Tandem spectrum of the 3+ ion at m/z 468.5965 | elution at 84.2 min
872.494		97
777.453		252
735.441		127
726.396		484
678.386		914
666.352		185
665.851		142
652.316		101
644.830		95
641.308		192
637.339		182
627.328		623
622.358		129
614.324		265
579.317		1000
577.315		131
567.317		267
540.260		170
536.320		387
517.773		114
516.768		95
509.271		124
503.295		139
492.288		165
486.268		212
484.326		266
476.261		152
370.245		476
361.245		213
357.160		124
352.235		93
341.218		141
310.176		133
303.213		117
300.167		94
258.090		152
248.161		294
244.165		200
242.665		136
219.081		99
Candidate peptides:
* KQIPC[Carbamidomethyl]VVSMLTK (confidence 0.99)
Mods: carbamidomethylation on C5 | Calculated mass: 1402.7676 Da | Explained intensity: 54% | Measured neutral mass: 1402.768 Da
Fragment annotation: 219.081 internal-SM | 248.161 y2 | 258.090 internal-PC[Carbamidomethyl] | 352.235 b3-H2O | 357.160 internal-PC[Carbamidomethyl]V | 361.245 y3 | 370.245 b3 | 492.288 y4 | 517.773 y9 2+ | 579.317 y5 | 627.328 b5 | 678.386 y6 | 726.396 b6 | 777.453 y7

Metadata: organism=Homo sapiens. Conditions of this sample: run type: fraction series; material: cell lysate tryptic digest; method: 2D SCX-RP UHPLC-MS/MS, long gradients; fraction: SCX 100 mM salt step. The protein sample was treated with trypsin for digestion. Fragmentation | HCD.